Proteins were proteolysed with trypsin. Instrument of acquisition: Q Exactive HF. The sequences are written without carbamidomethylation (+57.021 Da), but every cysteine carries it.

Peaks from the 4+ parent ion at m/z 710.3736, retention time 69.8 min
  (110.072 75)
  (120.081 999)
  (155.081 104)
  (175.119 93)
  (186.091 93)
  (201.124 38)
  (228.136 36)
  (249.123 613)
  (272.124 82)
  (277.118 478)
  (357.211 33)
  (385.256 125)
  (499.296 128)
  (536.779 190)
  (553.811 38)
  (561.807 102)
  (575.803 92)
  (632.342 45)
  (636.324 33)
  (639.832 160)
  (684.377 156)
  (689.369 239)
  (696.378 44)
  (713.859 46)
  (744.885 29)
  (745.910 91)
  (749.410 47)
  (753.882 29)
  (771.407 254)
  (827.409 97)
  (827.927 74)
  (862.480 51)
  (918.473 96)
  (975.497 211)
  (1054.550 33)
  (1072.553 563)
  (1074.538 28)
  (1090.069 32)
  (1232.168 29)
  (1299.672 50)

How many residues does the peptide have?
The peptide is 25 residues long.

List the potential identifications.
FEVGDIMLIRDHINLPGFSGQNPLR (confidence 0.99)

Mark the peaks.
y1 +R	175.119
y3 +PL	385.256
y4 +N	499.296
y6 +GQ	684.377
y7 +S	771.407
y8 +F	918.473
y9 +G	975.497
y10 +P	1072.553
y10++	536.779
y12 +NL	1299.672
b2 +FE	277.118
b12++	713.859
b14++ +IN	827.409
y10-H2O	1054.550
b11-H2O++	636.324
a2	249.123
int(PG)	155.081
int(IN)	228.136
int(VGD)	272.124
H immonium	110.072
F immonium	120.081

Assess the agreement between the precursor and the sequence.
Since the calculated m/z is 710.3734, the error works out to +0.2 ppm.

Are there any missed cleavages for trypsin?
missed=1; after R10.